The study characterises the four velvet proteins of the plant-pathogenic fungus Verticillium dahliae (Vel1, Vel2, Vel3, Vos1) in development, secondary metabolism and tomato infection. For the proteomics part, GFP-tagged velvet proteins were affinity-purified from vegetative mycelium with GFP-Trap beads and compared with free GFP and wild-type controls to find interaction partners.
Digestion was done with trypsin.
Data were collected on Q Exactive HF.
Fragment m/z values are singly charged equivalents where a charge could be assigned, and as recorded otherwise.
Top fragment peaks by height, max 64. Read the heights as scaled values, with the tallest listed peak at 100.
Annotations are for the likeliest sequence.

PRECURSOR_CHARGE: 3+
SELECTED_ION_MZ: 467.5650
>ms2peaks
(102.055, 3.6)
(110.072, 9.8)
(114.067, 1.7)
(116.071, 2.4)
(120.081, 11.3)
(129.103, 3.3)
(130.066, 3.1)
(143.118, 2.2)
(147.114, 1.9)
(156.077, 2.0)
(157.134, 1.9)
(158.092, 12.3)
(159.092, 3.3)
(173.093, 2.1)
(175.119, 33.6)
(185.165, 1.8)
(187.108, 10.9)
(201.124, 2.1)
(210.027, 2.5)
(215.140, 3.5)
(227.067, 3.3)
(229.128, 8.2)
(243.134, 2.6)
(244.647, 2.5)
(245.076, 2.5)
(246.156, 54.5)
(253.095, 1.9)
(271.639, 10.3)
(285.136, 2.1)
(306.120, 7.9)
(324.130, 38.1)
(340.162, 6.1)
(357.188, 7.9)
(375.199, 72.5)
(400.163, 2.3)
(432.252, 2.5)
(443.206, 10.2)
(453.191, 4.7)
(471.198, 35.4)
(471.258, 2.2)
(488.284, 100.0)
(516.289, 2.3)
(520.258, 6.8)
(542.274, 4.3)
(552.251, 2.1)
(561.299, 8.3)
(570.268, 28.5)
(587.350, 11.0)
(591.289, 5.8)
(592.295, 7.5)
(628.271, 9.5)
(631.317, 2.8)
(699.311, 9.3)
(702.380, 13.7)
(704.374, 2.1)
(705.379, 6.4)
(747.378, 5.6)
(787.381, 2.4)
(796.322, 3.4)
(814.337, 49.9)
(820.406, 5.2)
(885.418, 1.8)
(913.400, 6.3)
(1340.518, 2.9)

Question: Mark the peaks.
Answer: {"175.119": "y1", "246.156": "y2", "375.199": "y3", "488.284": "y4", "244.647": "y4++", "587.350": "y5", "702.380": "y6", "324.130": "b3", "471.198": "b4", "570.268": "b5", "699.311": "b6", "814.337": "b7", "913.400": "b8", "158.092": "y1-NH3", "229.128": "y2-NH3", "357.188": "y3-H2O", "471.258": "y4-NH3", "306.120": "b3-H2O", "453.191": "b4-H2O", "552.251": "b5-H2O", "796.322": "b7-H2O", "443.206": "a4", "542.274": "a5", "215.140": "internal-LE-CO", "227.067": "internal-ED-H2O", "243.134": "internal-LE", "245.076": "internal-ED", "253.095": "internal-DH", "285.136": "internal-HF", "400.163": "internal-DHF", "102.055": "immonium E", "110.072": "immonium H", "120.081": "immonium F"}

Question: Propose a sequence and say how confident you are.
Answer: ADHFVEDVLEAR
Assignment confidence: 0.99

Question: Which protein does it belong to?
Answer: glycine--tRNA ligase (BJF96_g1713, A0A2J8ESR8), residues 108 to 119; the same sequence is also encoded elsewhere (other genes: 1).

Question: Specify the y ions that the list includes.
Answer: y1, y2, y3, y4, y5 and y6.